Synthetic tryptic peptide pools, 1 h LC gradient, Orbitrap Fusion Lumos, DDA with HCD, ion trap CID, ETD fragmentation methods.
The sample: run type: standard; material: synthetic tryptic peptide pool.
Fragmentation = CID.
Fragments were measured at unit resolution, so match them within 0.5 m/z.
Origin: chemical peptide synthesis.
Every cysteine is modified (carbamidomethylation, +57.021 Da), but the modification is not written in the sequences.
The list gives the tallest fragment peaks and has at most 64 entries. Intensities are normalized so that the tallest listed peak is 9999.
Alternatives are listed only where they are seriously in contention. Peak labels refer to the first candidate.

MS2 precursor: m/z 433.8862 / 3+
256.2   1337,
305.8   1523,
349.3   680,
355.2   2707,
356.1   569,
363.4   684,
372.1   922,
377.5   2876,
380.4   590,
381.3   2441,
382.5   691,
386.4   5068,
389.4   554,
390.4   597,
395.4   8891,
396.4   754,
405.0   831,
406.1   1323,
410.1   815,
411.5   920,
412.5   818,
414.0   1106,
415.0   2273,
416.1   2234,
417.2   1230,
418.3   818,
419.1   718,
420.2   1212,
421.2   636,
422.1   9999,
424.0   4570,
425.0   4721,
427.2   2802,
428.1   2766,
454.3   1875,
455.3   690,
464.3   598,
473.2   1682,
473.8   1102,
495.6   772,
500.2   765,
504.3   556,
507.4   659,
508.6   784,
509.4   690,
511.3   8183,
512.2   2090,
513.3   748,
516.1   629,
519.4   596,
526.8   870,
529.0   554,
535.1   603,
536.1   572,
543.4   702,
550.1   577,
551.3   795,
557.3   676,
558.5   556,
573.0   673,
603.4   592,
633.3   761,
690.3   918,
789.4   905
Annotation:
- 355.2: y3
- 454.3: y4
- 511.3: y5
- 256.2: y5^2+
- 305.8: y6^2+
- 349.3: y7^2+
- 516.1: b4
- 603.4: b5
- 690.3: b6
- 789.4: b7
- 395.4: b7^2+
- 424.0: b8^2+
- 473.2: b9^2+
- 573.0: b11^2+
- 386.4: b7-18^2+
- 356.1: y3 M+1
- 455.3: y4 M+1
- 512.2: y5 M+1
Candidate: FRDPSSVGVAQH
Confidence: 0.99
Monoisotopic mass: 1298.6367 Da
Error: +0.0 ppm
Backbone bonds with an ion: 7 of 11
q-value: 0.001
Precursor neutral mass: 1298.637 Da
Termini: one end was not made by the enzyme
Residues whose order the peaks leave open: F1-P4, A10-Q11